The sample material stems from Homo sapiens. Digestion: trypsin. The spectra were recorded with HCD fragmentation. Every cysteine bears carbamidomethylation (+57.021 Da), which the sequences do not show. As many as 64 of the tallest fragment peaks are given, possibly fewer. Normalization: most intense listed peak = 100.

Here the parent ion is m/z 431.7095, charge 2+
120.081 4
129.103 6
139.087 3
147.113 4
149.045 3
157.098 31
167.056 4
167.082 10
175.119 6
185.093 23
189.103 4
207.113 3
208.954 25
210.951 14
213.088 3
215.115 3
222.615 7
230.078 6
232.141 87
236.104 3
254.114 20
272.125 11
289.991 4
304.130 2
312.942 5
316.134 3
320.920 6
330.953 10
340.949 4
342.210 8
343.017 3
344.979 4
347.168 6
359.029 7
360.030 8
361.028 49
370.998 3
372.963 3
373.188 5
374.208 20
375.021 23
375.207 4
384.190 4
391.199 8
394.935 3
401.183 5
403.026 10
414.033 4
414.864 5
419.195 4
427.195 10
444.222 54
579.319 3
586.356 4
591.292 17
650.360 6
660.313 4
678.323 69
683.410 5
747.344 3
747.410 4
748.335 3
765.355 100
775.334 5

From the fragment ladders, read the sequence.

Neutral mass 861.404 Da (precursor m/z 431.7095, 2+).

y ions read from the C-terminal end; the starting point is water plus a proton (19.018):
y1 175.119: +156.101 = R
y2 232.141: +57.022 = G
y3 347.168: +115.027 = D
y4 444.222: +97.054 = P
y5 591.292: +147.070 = F
y6 678.323: +87.031 = S
y7 765.355: +87.032 = S
From the final y ion to the whole peptide (MH+): 97.06 = P

Start at 1.007 (a proton) and follow the b series from the N-terminus:
b2 185.093: +184.086 = perhaps P + S (order unknown)
b3 272.125: +87.032 = S
b4 419.195: +147.070 = F

The match is PSSFPDGR (calculated mass 861.398 Da).

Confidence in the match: near certain
Peak assignments:
m/z 120.081: imm(F)
m/z 157.098: a2
m/z 167.082: b2-H2O
m/z 175.119: y1
m/z 185.093: b2
m/z 213.088: internal-PD
m/z 215.115: y2-NH3
m/z 222.615: y4^2+
m/z 232.141: y2
m/z 254.114: b3-H2O
m/z 272.125: b3
m/z 347.168: y3
m/z 391.199: a4
m/z 401.183: b4-H2O
m/z 419.195: b4
m/z 427.195: y4-NH3
m/z 444.222: y4
m/z 591.292: y5
m/z 660.313: y6-H2O
m/z 678.323: y6
m/z 747.344: y7-H2O
m/z 748.335: y7-NH3
m/z 765.355: y7